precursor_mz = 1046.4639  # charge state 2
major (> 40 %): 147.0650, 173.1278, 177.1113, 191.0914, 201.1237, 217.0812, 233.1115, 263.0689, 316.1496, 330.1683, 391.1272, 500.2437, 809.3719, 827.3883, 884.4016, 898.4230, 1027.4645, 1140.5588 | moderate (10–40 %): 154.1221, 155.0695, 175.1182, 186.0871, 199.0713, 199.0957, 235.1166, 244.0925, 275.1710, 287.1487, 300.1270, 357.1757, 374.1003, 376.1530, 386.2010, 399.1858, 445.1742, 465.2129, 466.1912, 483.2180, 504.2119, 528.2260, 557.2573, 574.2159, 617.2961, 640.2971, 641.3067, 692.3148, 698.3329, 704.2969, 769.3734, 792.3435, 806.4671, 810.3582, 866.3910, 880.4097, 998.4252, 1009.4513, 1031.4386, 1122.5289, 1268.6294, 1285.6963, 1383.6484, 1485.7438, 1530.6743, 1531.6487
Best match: SLGQNPTEAELQDM(ox)ISEVD, probability 0.99
Formula: C85H138N22O37S
Intensity explained: 49%
Bond coverage: 12 of 18
Species: Chlamydomonas reinhardtii
Measured neutral mass: 2090.913 Da
Peptide ends: one end was not made by the enzyme
Peak annotations:
- a2, 173.1278
- b2, 201.1237
- y2, 233.1115
- internal GQN, 300.1270
- internal SEV, 316.1496
- internal LQD, 357.1757
- internal DM(ox)I, 376.1530
- b4, 386.2010
- internal QDM(ox), 391.1272
- internal PTEA, 399.1858
- b5-NH3, 483.2180
- b5, 500.2437
- internal LQDM(ox), 504.2119
- internal PTEAE, 528.2260
- b7, 698.3329
- b8-H2O, 809.3719
- b8-NH3, 810.3582
- b8, 827.3883
- b9-H2O, 880.4097
- b9, 898.4230
- b10-H2O, 1009.4513
- b10, 1027.4645
- b11-H2O, 1122.5289
- b11, 1140.5588
- b12, 1268.6294
- b13, 1383.6484
- b14, 1530.6743

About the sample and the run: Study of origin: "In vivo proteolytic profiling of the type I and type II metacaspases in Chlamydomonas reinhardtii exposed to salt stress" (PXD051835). Sample organism: Chlamydomonas reinhardtii. Sample conditions: material: cells; extract: N-terminal peptides enriched by strong cation exchange; mix: wild type (light label) and metacaspase mutant (heavy label). Enzyme used for proteolysis: trypsin. For these measurements the instrument was Q Exactive HF and fragmentation was done by HCD.